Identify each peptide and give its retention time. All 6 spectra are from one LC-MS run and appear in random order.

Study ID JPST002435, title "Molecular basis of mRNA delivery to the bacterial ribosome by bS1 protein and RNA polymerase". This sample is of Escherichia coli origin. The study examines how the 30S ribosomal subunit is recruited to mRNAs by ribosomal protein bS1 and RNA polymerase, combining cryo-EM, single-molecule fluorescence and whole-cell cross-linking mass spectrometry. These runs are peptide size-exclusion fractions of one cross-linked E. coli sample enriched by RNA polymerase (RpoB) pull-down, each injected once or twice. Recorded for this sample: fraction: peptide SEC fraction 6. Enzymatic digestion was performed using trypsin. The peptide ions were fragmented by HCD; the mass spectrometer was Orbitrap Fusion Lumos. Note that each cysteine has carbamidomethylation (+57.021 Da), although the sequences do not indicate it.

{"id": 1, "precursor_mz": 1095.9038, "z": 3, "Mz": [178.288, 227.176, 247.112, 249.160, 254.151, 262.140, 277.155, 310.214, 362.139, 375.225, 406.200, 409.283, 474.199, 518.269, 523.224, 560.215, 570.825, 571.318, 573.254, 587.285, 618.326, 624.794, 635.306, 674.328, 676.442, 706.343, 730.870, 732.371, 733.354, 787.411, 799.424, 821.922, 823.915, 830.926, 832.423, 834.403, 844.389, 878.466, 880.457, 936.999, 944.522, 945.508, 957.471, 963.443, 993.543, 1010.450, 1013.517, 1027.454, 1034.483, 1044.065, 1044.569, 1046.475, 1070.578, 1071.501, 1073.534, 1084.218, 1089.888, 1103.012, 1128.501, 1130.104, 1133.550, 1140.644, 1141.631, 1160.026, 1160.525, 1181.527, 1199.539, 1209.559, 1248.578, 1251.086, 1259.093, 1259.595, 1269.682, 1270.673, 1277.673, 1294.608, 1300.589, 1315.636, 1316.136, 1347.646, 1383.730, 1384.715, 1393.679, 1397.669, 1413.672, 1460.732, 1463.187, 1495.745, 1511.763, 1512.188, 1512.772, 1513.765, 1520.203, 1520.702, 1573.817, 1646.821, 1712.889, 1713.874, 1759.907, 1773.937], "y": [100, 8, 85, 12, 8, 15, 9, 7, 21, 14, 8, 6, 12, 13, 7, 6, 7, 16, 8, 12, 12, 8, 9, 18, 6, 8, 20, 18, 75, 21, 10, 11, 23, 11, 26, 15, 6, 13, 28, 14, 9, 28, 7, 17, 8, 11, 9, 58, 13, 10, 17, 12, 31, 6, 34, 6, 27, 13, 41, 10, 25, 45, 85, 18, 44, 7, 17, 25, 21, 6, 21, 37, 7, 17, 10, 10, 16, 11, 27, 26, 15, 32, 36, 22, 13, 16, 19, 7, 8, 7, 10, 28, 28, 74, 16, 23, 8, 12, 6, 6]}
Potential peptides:
1. YIEASAAQEAVDVLLSLENEPVLVNGWIDK (prob. 99%)
Peak identities:
249.160 a2
262.140 y2
277.155 b2
310.214 internal PVL
375.225 y3
406.200 b3
409.283 internal PVLV
570.825 y10 2+
618.326 y5
635.306 b6
706.343 b7
732.371 y6
834.403 b8
944.522 y8
963.443 b9
1034.483 b10
1133.550 b11
1140.644 y10
1248.578 b12
1269.682 y11
1347.646 b13
1383.730 y12
1460.732 b14
1495.745 y13-NH3
1512.772 y13
1573.817 b15
1712.889 y15
1773.937 b17
Elution time: 99.6 minutes

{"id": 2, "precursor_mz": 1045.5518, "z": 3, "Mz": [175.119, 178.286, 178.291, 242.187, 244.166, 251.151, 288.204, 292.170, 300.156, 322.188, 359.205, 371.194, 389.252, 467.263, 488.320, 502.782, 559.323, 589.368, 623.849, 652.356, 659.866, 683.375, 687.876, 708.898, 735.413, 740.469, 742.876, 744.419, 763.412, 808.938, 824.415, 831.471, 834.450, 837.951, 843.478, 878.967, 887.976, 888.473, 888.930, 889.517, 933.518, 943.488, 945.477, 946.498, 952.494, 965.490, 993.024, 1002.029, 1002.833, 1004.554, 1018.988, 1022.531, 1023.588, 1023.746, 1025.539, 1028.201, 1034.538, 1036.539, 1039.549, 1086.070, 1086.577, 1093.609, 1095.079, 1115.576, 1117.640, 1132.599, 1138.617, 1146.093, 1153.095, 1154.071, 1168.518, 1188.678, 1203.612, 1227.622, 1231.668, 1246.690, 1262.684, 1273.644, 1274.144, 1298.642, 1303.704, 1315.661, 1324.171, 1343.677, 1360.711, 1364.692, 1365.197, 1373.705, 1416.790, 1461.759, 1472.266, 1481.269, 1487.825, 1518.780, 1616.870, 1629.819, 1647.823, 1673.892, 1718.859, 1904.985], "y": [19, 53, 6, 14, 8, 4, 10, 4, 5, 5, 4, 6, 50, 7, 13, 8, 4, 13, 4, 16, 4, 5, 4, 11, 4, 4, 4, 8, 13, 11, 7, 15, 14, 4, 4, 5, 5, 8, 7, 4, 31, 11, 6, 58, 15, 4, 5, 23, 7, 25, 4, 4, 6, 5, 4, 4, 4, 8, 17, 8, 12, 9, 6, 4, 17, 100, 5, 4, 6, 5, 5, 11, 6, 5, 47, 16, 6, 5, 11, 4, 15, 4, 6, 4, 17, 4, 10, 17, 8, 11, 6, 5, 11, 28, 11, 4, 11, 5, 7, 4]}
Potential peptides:
1. IHALDNVAVALADLAEGTEVSVDNQTVTLR (prob. 99%)
Peak identities:
175.119 y1
251.151 b2
288.204 y2
300.156 internal ALD
322.188 b3
371.194 internal ALAD
389.252 y3
467.263 b9 2+
488.320 y4
502.782 b10 2+
559.323 b11 2+
589.368 y5
652.356 b13 2+
708.898 b14 2+
735.413 b15-H2O 2+
744.419 b15 2+
763.412 b7
808.938 b16 2+
824.415 y15 2+
831.471 y7
834.450 b8
878.967 b18-H2O 2+
887.976 b18 2+
888.473 b18 2+ M+1
933.518 b9
943.488 b19-H2O 2+
946.498 y8
952.494 b19 2+
993.024 b20-H2O 2+
1002.029 b20 2+
1004.554 b10
1036.539 b21-H2O 2+
1039.549 precursor-H2O 3+
1086.070 b22-H2O 2+
1086.577 b22-H2O 2+ M+1
1095.079 b22 2+
1115.576 y10-NH3
1117.640 b11
1132.599 y10
1188.678 b12
1231.668 y11
1273.644 b25 2+
1274.144 b25 2+ M+1
1303.704 b13
1315.661 b26-NH3 2+
1324.171 b26 2+
1343.677 y12-NH3
1360.711 y12
1364.692 b27-H2O 2+
1365.197 b27-NH3 2+
1373.705 b27 2+
1416.790 b14
1461.759 y13
1472.266 b29-NH3 2+
1487.825 b15
1518.780 y14
1616.870 b16
1629.819 y15-H2O
1647.823 y15
1673.892 b17
1718.859 y16
Elution time: 74.4 minutes

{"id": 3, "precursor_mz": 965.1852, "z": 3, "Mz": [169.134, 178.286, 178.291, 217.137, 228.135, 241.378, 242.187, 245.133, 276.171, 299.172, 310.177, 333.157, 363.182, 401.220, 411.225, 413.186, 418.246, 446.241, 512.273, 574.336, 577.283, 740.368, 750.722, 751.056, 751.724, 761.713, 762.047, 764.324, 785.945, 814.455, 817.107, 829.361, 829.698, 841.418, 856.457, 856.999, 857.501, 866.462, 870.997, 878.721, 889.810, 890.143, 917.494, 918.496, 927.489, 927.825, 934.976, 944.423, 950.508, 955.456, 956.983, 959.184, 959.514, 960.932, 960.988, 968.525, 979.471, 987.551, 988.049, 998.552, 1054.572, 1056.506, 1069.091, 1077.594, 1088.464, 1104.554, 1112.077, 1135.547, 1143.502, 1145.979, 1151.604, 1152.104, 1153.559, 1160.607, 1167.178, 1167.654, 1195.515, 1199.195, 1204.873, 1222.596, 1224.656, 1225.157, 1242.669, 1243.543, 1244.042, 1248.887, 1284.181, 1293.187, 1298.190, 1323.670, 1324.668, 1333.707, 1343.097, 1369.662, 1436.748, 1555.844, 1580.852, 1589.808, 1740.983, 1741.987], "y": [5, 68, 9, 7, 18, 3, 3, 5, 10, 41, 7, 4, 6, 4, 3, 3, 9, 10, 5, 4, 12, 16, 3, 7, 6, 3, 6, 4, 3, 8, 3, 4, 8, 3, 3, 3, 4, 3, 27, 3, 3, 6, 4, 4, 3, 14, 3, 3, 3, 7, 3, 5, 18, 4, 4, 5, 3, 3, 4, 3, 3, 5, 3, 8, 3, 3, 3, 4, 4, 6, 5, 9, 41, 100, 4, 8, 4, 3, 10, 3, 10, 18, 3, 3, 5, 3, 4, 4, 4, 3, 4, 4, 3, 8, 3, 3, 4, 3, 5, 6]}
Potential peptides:
1. INAFKPTADRPFVLGLPTGGTPMTTYK (prob. 99%)
Peak identities:
228.135 b2
276.171 internal FK
299.172 b3
310.177 y2
333.157 internal NAF
411.225 y3
418.246 a4
446.241 b4
512.273 y4
574.336 b5
577.283 y11 2+
740.368 y6
785.945 b14 2+
814.455 b15 2+
841.418 y7
870.997 b16 2+
927.489 y26 3+
955.456 y9
959.184 precursor-H2O 3+
959.514 precursor-NH3 3+
968.525 y18 2+
998.552 b19 2+
1056.506 y10
1077.594 b21 2+
1112.077 y21 2+
1135.547 y11-H2O
1151.604 y22-H2O 2+
1152.104 y22-NH3 2+
1153.559 y11
1160.607 y22 2+
1224.656 y23 2+
1225.157 y23 2+ M+1
1284.181 b25-NH3 2+
1298.190 y24 2+
1323.670 y13
1324.668 y13 M+1
1333.707 y25 2+
1436.748 y14
1740.983 b16
1741.987 b16 M+1
Elution time: 29.9 minutes

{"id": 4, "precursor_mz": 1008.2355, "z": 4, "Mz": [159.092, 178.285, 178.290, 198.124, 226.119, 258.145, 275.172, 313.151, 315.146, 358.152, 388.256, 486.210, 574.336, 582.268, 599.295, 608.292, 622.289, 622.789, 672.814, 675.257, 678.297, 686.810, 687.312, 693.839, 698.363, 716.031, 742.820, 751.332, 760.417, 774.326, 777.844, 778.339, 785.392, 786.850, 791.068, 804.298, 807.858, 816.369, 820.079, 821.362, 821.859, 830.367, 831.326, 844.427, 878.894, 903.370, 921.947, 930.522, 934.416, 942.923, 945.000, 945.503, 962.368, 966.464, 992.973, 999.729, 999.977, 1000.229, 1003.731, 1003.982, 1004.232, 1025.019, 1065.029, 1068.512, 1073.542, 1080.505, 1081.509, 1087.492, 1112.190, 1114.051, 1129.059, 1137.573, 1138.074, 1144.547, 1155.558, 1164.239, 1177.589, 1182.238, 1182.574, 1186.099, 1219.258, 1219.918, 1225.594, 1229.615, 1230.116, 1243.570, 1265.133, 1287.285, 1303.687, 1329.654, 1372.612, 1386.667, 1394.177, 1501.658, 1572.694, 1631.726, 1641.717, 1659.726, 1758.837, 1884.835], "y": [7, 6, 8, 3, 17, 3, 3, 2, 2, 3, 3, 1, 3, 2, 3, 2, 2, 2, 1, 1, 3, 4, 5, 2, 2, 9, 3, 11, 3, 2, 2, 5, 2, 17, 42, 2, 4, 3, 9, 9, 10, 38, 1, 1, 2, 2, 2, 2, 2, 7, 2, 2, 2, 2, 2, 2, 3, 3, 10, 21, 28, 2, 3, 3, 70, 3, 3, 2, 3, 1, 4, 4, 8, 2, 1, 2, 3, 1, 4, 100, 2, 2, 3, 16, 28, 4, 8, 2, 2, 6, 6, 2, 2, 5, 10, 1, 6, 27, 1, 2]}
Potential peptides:
1. GNWQLVMHNYEEASPQPCAMNLRPFEAVWWLQK (prob. 99%)
Peak identities:
159.092 imm W
198.124 internal PQ-CO
226.119 internal PQ
258.145 y2-NH3
275.172 y2
313.151 internal SPQ
315.146 internal WQ
358.152 b3
388.256 y3
486.210 b4
574.336 y4
582.268 b5-NH3
599.295 b5
622.289 b10 2+
622.789 b10 2+ M+1
678.297 b11-NH3 2+
686.810 b11 2+
687.312 b11 2+ M+1
698.363 b6
716.031 y17 3+
742.820 b12-NH3 2+
751.332 b12 2+
760.417 y5
777.844 b13-H2O 2+
778.339 b13-NH3 2+
786.850 b13 2+
791.068 y19 3+
820.079 y20 3+
821.362 b14-H2O 2+
821.859 b14-NH3 2+
830.367 b14 2+
878.894 b15 2+
930.522 y7
934.416 b16-NH3 2+
942.923 b16 2+
945.000 y15 2+
945.503 y15 2+ M+1
966.464 b8
1003.731 precursor-H2O 4+
1003.982 precursor-NH3 4+
1004.232 precursor-NH3 4+ M+1
1025.019 y16 2+
1065.029 y17-NH3 2+
1073.542 y17 2+
1080.505 b9
1081.509 b9 M+1
1129.059 y18-NH3 2+
1137.573 y18 2+
1138.074 y18 2+ M+1
1144.547 y28 3+
1177.589 y19-NH3 2+
1182.238 y29 3+
1182.574 y29 3+ M+1
1186.099 y19 2+
1229.615 y20 2+
1230.116 y20 2+ M+1
1243.570 b10
1265.133 y21 2+
1303.687 y10
1329.654 y22 2+
1372.612 b11
1394.177 y23 2+
1501.658 b12
1572.694 b13
1631.726 a14
1641.717 b14-H2O
1659.726 b14
1884.835 b16
Elution time: 59.4 minutes

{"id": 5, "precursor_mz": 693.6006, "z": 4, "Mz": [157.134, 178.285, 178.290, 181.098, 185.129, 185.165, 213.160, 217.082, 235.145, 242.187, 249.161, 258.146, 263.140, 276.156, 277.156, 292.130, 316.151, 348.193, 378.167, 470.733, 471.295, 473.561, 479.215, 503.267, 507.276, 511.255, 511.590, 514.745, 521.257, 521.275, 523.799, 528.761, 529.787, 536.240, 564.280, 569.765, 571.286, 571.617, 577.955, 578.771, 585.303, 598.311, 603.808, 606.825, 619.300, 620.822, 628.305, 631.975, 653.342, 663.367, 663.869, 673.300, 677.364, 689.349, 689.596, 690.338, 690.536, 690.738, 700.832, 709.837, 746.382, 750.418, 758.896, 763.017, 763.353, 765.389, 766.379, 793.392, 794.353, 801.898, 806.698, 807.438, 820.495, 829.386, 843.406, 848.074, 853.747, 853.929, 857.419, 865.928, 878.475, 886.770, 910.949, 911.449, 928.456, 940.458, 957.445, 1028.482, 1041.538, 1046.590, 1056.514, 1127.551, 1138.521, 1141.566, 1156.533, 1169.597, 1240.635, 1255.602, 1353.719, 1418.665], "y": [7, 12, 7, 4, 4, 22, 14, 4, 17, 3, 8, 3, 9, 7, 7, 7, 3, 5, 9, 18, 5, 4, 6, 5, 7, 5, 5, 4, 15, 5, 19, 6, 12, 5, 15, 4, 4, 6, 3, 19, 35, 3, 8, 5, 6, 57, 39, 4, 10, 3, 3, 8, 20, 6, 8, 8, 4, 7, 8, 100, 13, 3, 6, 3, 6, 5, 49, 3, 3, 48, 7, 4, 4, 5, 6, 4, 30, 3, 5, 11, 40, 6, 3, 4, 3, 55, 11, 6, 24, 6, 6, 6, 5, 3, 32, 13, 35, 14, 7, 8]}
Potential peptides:
1. IVGIHTEGAYQAIYVDTPGLHMEEK (prob. 99%)
Peak identities:
157.134 internal AI-CO
185.129 internal AI
185.165 a2
213.160 b2
217.082 internal DT
235.145 internal YV-CO
242.187 a3
249.161 internal IY-CO
258.146 y2-H2O
263.140 internal YV
276.156 y2
277.156 internal IY
292.130 internal YQ
316.151 internal VDT
348.193 internal AIY
378.167 internal YVD
470.733 y8 2+
473.561 y12 3+
479.215 internal YVDT
511.255 y13 3+
511.590 y13 3+ M+1
521.257 y9 2+
521.275 b10 2+
536.240 y4
569.765 y10-H2O 2+
578.771 y10 2+
585.303 b11 2+
619.300 y11-H2O 2+
620.822 b12 2+
628.305 y11 2+
631.975 y16 3+
673.300 y5
677.364 b13 2+
689.349 precursor-NH3 4+
689.596 precursor-NH3 4+ M+1
700.832 y12-H2O 2+
709.837 y12 2+
750.418 b7
758.896 b14 2+
766.379 y13 2+
801.898 y14 2+
807.438 b8
843.406 y7
853.747 y23 3+
878.475 b9
886.770 y24 3+
940.458 y8
1041.538 b10
1138.521 y10-H2O
1156.533 y10
1169.597 b11
1240.635 b12
1255.602 y11
1353.719 b13
1418.665 y12
Elution time: 23.8 minutes

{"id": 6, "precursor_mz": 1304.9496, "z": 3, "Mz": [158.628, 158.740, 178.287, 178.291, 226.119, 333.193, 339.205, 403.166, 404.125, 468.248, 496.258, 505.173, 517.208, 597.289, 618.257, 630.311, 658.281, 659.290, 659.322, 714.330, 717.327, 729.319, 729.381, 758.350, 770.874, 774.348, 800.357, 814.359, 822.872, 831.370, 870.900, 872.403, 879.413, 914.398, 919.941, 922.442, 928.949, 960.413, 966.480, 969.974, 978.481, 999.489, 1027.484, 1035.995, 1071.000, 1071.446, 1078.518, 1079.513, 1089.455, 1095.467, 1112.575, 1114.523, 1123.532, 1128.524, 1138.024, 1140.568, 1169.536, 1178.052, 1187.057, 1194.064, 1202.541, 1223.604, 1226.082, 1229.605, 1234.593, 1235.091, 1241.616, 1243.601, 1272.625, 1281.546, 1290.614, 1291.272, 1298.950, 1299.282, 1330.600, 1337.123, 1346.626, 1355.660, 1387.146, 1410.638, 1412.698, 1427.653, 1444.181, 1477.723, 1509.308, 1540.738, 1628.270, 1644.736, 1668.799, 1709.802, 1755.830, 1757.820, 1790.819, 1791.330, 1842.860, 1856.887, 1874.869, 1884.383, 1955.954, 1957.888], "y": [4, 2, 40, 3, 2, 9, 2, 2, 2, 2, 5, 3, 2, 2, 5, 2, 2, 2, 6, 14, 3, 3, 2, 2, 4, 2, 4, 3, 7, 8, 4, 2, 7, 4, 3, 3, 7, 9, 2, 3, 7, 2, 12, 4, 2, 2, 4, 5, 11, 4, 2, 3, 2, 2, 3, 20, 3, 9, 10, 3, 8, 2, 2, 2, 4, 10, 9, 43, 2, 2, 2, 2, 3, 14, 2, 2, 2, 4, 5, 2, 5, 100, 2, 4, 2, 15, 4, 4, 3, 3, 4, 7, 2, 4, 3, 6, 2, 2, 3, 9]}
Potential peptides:
1. GVDDRDAANLLTNCEIVVDSSQLPQLEEGDYYWK (prob. 99%)
Peak identities:
226.119 internal PQ
333.193 y2
339.205 internal QLP
403.166 internal CEI
404.125 internal NCE
468.248 internal PQLE
496.258 y3
505.173 internal TNCE
517.208 internal NCEI
597.289 internal PQLEE
658.281 b6
659.322 y4
714.330 y11 2+
729.319 b7
758.350 b14 2+
770.874 y12 2+
774.348 y5
800.357 b8
814.359 b15-NH3 2+
822.872 b15 2+
831.370 y6
870.900 b16-NH3 2+
879.413 b16 2+
914.398 b9
919.941 b17-H2O 2+
928.949 b17 2+
960.413 y7
969.974 b18-NH3 2+
978.481 b18 2+
999.489 a10
1027.484 b10
1035.995 b19 2+
1071.000 b20-NH3 2+
1071.446 y8-H2O
1078.518 y18 2+
1079.513 b20 2+
1089.455 y8
1112.575 a11
1114.523 b21-NH3 2+
1123.532 b11-NH3
1140.568 b11
1178.052 b22-H2O 2+
1187.057 b22 2+
1202.541 y9
1223.604 b12-H2O
1234.593 b23-H2O 2+
1235.091 b23-NH3 2+
1241.616 b12
1243.601 b23 2+
1298.950 precursor-H2O 3+
1299.282 precursor-NH3 3+
1330.600 y10
1355.660 b13
1387.146 y23 2+
1410.638 y11-NH3
1412.698 b26 2+
1427.653 y11
1540.738 y12
1644.736 b15
1668.799 y13
1755.830 y14
1757.820 b16
1790.819 b32 2+
1791.330 b32 2+ M+1
1842.860 y15
1856.887 b17
1874.869 b33-H2O 2+
1955.954 b18
1957.888 y16
Elution time: 63.9 minutes